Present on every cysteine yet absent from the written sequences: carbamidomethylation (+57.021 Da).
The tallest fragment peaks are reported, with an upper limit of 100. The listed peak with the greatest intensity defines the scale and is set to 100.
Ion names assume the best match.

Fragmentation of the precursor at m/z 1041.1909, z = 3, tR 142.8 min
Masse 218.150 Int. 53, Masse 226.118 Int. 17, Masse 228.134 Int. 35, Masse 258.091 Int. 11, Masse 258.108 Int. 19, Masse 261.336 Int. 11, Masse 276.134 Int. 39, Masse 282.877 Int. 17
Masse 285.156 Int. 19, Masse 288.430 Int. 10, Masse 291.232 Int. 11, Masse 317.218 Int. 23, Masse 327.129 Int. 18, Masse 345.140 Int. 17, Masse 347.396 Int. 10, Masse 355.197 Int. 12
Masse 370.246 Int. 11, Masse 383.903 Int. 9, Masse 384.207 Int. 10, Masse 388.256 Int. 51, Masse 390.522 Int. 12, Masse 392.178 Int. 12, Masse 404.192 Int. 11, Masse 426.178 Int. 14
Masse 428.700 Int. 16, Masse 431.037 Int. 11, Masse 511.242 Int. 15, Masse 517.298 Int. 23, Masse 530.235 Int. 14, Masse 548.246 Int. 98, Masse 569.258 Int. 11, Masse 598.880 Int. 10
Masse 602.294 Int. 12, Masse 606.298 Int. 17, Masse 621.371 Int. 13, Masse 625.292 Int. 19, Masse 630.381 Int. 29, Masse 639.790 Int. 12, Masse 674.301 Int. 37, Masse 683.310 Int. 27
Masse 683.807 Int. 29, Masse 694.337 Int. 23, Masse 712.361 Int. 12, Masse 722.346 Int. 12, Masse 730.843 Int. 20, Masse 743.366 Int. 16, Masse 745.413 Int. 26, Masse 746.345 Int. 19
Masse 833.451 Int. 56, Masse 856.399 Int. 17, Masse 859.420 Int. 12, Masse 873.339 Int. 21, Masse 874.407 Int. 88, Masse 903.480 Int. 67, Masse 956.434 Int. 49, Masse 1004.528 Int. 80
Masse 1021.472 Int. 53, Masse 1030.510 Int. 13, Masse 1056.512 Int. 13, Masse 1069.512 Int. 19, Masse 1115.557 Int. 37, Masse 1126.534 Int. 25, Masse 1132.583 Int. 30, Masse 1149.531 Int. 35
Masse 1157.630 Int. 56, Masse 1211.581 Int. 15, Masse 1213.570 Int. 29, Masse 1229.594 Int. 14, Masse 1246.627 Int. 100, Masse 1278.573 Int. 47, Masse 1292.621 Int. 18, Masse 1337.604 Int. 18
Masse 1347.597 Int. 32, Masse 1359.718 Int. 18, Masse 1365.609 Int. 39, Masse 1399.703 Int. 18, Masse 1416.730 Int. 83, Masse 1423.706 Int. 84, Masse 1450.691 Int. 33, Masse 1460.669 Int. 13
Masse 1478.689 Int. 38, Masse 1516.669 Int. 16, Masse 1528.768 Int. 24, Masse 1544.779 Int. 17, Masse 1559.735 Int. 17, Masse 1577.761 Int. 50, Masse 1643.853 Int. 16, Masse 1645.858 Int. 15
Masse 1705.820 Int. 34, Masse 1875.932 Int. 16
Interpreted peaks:
y2 218.15
int(VQ) 228.13
int(QE) 258.11
int(QF) 276.13
int(VQG) 285.16
y3 317.22
int(QES-H2O) 327.13
int(QES) 345.14
y4-H2O 370.25
y4 388.26
int(QFQ) 404.19
b7-H2O²⁺ 428.70
b8²⁺ 511.24
y5 517.30
b4-H2O 530.24
b4 548.25
int(PTQFQ) 602.29
y6 630.38
b10²⁺ 639.79
b11-H2O²⁺ 674.30
b11²⁺ 683.31
b11²⁺ 13C 683.81
b12-H2O²⁺ 730.84
y7 745.41
b6 746.35
b7-H2O 856.40
b7 874.41
y9 903.48
y10 1004.53
b8 1021.47
y11-NH3 1115.56
y11 1132.58
b9 1149.53
y12-NH3 1229.59
y12 1246.63
b10 1278.57
a11 1337.60
b11-H2O 1347.60
y13 1359.72
b11 1365.61
y14-NH3 1399.70
y14 1416.73
a12 1450.69
b12-H2O 1460.67
b12 1478.69
y15 1544.78
b13-H2O 1559.74
b13 1577.76
y16 1643.85
b14 1705.82
b16 1875.93
Proposed sequence: ERFDPTQFQESIVQGLNQTGTDLEAVAK
Certainty: high, 99%
Modifications: none
Monoisotopic mass: 3120.5364 Da
Error: +4.6 ppm
Explained intensity: 69%
Backbone bonds with an ion: 21 of 27
Neutral mass: 3120.551 Da

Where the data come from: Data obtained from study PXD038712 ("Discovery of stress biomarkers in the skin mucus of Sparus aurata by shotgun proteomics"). Sample origin: Sparus aurata. The sample: material: skin mucus; treatment: hypoxia. Digestion protease: trypsin. The experiment used Q Exactive as its mass spectrometer.